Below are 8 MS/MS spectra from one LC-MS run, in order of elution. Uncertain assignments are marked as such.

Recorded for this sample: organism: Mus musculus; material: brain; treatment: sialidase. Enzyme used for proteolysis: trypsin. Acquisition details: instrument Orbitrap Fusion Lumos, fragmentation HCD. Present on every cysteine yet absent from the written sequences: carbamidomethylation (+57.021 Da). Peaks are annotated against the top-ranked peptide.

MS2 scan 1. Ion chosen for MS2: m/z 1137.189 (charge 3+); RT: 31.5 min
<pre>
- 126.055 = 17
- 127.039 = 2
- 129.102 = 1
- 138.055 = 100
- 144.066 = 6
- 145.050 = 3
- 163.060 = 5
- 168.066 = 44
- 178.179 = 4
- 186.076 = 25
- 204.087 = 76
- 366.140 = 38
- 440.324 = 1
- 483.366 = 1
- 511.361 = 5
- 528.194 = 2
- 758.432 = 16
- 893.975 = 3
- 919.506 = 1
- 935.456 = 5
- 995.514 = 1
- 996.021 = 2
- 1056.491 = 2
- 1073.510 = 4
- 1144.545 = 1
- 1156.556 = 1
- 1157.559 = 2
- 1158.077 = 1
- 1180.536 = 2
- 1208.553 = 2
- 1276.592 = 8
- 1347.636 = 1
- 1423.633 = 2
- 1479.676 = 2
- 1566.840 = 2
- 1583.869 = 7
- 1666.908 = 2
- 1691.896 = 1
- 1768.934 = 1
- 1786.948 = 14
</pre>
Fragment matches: none
Suggested sequence: unknown

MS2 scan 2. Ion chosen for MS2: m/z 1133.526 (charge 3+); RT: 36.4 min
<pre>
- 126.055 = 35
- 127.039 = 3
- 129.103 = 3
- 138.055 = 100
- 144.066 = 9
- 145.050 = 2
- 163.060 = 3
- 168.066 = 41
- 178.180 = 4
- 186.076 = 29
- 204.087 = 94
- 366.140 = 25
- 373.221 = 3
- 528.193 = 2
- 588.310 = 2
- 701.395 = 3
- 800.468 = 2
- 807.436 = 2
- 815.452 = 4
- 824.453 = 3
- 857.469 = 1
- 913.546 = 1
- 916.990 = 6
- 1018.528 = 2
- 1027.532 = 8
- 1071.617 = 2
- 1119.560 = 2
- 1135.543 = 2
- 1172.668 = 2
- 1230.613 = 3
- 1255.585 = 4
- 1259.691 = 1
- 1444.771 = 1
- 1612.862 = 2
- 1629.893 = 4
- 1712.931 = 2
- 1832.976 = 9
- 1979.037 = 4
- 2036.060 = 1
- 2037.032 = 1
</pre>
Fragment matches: y3 +PTR at 373.221; y5 +TN at 588.310; y6 +I at 701.395; y7 +V at 800.468; y8 +L at 913.546; y10 +GT at 1071.617; y11 +T at 1172.668; y12 +S at 1259.691; y14 +AN at 1444.771; oxonium HexNAc fragment at 138.055; oxonium HexNAc fragment at 144.066; oxonium HexNAc-2H2O at 168.066; oxonium HexNAc-H2O at 186.076; oxonium HexNAc at 204.087; oxonium HexHexNAc at 366.140; oxonium Hex2HexNAc at 528.193; Y0++ at 815.452; Y1++ at 916.990; Y2++ at 1018.528; Y0 at 1629.893; Y1 at 1832.976; Y1+Fuc at 1979.037; Y2 at 2036.060
Suggested sequence: GKANSTGTLVITNPTR with an N-glycan of about 1769 Da, composition not settled - 0.90

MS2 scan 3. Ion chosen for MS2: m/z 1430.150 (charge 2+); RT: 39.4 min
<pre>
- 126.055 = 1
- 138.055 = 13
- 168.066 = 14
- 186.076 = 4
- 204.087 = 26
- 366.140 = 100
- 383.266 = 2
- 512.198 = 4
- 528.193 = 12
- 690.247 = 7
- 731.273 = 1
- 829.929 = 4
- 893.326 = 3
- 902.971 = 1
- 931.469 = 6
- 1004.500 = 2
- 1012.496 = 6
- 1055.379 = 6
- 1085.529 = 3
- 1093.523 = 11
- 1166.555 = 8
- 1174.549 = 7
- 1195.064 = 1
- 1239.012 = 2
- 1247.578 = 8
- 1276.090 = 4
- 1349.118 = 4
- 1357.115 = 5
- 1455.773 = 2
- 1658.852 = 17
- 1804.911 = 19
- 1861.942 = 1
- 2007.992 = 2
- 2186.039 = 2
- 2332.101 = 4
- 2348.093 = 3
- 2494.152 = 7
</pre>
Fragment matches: none
Suggested sequence: unknown

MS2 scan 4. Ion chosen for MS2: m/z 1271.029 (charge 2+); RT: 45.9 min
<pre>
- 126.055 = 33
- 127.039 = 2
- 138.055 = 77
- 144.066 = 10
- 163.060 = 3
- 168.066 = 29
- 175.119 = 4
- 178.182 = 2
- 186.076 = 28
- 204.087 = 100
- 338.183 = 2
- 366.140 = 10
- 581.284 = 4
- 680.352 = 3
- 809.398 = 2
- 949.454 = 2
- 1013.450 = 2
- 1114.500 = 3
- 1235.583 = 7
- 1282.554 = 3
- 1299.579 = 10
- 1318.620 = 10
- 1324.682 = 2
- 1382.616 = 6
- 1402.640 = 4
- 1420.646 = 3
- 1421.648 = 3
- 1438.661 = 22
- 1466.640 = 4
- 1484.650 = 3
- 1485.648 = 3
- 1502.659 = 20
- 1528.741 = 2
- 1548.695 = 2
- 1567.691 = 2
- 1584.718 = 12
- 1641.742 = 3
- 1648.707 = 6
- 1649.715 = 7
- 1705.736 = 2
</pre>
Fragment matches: y1 +R at 175.119; y2 +Y at 338.183; y4 +GW at 581.284; y5 +V at 680.352; y6 +E at 809.398; y8 +GM[+15.9949] at 1013.450; y9 +T at 1114.500; y8-CH4SO at 949.454; oxonium HexNAc fragment at 138.055; oxonium HexNAc fragment at 144.066; oxonium HexNAc-2H2O at 168.066; oxonium HexNAc-H2O at 186.076; oxonium HexNAc at 204.087; oxonium HexHexNAc at 366.140; Y0 at 1299.579; Y1 at 1502.659; Y1+Fuc at 1648.707; Y2 at 1705.736; Y1+Fuc isotope at 1649.715
Suggested sequence: N[+1241.4545]ATGM[+15.9949]EVGWYR - 0.90
Monoisotopic mass: 2540.0259 Da
Share of listed intensity explained: 71%

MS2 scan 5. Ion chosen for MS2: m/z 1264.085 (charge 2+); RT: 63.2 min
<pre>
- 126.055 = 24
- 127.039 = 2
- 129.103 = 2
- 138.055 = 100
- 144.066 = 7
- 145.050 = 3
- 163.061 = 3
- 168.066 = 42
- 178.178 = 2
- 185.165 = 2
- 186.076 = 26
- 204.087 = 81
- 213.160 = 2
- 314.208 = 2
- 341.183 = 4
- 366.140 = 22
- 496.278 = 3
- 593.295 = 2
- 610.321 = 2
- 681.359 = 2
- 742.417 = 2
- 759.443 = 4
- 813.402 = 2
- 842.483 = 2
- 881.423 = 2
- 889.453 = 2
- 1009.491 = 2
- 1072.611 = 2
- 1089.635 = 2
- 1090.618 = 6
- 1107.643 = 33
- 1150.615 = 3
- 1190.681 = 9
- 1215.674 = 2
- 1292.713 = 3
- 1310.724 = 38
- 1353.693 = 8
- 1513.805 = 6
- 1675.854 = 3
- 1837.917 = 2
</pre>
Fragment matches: y4 at 496.278; y5 +N at 610.321; y6 +A at 681.359; y6++ at 341.183; b2 +VL at 213.160; b3 +T at 314.208; b7 at 759.443; y1-H2O at 129.103; y5-NH3 at 593.295; b7-NH3 at 742.417; b8-H2O at 842.483; a2 at 185.165; oxonium HexNAc fragment at 138.055; oxonium HexNAc fragment at 144.066; oxonium HexNAc-2H2O at 168.066; oxonium HexNAc-H2O at 186.076; oxonium HexNAc at 204.087; oxonium HexHexNAc at 366.140; Y0 at 1107.643; Y1 at 1310.724; Y2 at 1513.805; Y3 at 1675.854; Y4 at 1837.917
Suggested sequence: VLTLANFTTK with an N-glycan of about 1420 Da, composition not settled - 0.90

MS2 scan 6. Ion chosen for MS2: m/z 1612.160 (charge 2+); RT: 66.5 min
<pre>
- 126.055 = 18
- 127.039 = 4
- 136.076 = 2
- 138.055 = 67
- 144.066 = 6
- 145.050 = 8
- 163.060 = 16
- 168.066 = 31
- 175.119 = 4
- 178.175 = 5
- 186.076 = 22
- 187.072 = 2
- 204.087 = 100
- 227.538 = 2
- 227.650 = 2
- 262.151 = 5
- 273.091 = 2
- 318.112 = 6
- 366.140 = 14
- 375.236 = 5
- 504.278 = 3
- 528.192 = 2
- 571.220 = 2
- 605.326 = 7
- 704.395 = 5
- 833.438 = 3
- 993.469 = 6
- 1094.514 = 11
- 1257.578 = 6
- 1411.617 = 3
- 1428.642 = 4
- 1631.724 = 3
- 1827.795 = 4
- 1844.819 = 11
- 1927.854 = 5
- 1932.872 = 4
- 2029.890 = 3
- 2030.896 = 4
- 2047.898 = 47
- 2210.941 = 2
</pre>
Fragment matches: y1 +R at 175.119; y2 +S at 262.151; y3 +L at 375.236; y4 +E at 504.278; y5 +T at 605.326; y6 +V at 704.395; y7 +E at 833.438; y8 +C at 993.469; y9 +T at 1094.514; y10 +Y at 1257.578; y12 +GN at 1428.642; b2 +DA at 187.072; b3 +M at 318.112; y12-NH3 at 1411.617; b6-NH3 at 571.220; oxonium HexNAc fragment at 138.055; oxonium HexNAc fragment at 144.066; oxonium HexNAc-2H2O at 168.066; oxonium HexNAc-H2O at 186.076; oxonium HexNAc at 204.087; oxonium HexHexNAc at 366.140; oxonium Hex2HexNAc at 528.192; Y0 at 1844.819; Y1 at 2047.898; immonium Y at 136.076
Suggested sequence: DAMVGN[+1378.4757]YTCEVTELSR - 0.90
Monoisotopic mass: 3222.2837 Da
Share of listed intensity explained: 82%

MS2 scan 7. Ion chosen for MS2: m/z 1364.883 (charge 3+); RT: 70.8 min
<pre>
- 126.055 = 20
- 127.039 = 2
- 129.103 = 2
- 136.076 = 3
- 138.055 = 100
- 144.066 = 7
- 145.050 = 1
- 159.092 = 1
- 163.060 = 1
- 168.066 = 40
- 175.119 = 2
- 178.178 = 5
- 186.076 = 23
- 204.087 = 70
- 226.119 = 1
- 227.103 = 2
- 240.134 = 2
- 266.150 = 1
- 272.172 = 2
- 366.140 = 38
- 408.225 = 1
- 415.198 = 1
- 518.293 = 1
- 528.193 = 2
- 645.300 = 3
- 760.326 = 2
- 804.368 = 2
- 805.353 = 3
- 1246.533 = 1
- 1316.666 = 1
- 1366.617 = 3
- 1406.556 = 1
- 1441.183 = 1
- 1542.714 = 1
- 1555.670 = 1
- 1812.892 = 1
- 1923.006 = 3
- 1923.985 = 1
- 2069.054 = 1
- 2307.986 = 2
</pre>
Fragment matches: none
Suggested sequence: no peptide assigned

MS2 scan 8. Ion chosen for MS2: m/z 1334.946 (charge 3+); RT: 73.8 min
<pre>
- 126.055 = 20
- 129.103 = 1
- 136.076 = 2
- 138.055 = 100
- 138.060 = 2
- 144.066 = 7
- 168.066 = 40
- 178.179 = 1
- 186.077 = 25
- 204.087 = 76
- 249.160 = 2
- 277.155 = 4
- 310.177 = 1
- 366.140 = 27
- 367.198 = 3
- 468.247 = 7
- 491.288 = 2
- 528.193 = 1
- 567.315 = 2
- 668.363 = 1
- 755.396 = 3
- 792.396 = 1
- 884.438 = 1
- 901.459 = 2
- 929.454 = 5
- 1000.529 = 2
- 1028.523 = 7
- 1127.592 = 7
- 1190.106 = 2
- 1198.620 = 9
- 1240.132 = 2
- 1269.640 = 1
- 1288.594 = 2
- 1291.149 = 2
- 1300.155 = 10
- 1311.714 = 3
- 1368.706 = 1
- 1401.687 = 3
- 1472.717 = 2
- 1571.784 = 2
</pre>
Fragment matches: y2 +YK at 310.177; y3 +G at 367.198; y4 +T at 468.247; y5 +V at 567.315; y6 +T at 668.363; y7 +S at 755.396; y8 +E at 884.438; y12 at 1269.640; y13 +V at 1368.706; b2 +YI at 277.155; b4 +IT at 491.288; b6 +WD at 792.396; b7 +H at 929.454; b8 +V at 1028.523; b9 +V at 1127.592; b10 +A at 1198.620; b11 +L at 1311.714; y1-H2O at 129.103; a2 at 249.160; a7 at 901.459; a8 at 1000.529; oxonium HexNAc fragment at 138.055; oxonium HexNAc fragment at 144.066; oxonium HexNAc-2H2O at 168.066; oxonium HexNAc-H2O at 186.077; oxonium HexNAc at 204.087; oxonium HexHexNAc at 366.140; oxonium Hex2HexNAc at 528.193; Y1++ at 1300.155; Y2++ at 1401.687; immonium Y at 136.076
Suggested sequence: YIITWDHVVALSNESTVTGYK carrying about 1607 Da of N-glycan of unsettled composition - 0.90